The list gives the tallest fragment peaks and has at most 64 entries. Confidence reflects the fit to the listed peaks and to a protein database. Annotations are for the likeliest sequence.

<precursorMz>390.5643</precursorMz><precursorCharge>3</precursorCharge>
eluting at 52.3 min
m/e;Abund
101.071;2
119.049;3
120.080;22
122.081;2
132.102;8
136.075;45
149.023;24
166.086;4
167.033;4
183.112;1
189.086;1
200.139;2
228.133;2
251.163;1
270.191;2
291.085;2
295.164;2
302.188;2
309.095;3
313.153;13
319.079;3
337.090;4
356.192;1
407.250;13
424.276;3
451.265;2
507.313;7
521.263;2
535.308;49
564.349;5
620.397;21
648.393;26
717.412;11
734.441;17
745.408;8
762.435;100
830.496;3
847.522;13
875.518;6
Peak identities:
132.102  y(1)
295.164  y(2)
270.191  b(2)
407.250  b(3)
535.308  b(4)
648.393  b(5)
762.435  b(6)
875.518  b(7)
745.408  b(6)-NH3
507.313  a(4)
620.397  a(5)
734.441  a(6)
847.522  a(7)
200.139  IN-CO internal
228.133  IN internal
356.192  QIN internal
101.071  Imm-Q
136.075  Imm-Y
ID: RLHQINIYL
ID confidence: 0.99
Also possible: none
Calculated monoisotopic mass: 1168.6717 Da; Share of listed intensity explained: 74%; Backbone bonds with an ion: 7 of 8; Protein match: Polypeptide N-acetylgalactosaminyltransferase 12 (GALNT12, Q8IXK2); Protein positions: 99-107; Stretches of unproven order: R1-L2

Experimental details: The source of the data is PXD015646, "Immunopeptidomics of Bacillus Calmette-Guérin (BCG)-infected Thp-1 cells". Experimental condition: organism: Homo sapiens infected with Mycobacterium bovis BCG; strain: THP-1; material: macrophage-like cells (PMA-differentiated); treatment: infection with BCG-GFP; extract: HLA class I-bound peptides (W6/32 immunoprecipitation); fraction: pooled odd HPLC fractions. The analysis was done without digesting the sample with a protease. Acquisition instrument: Orbitrap Fusion Lumos.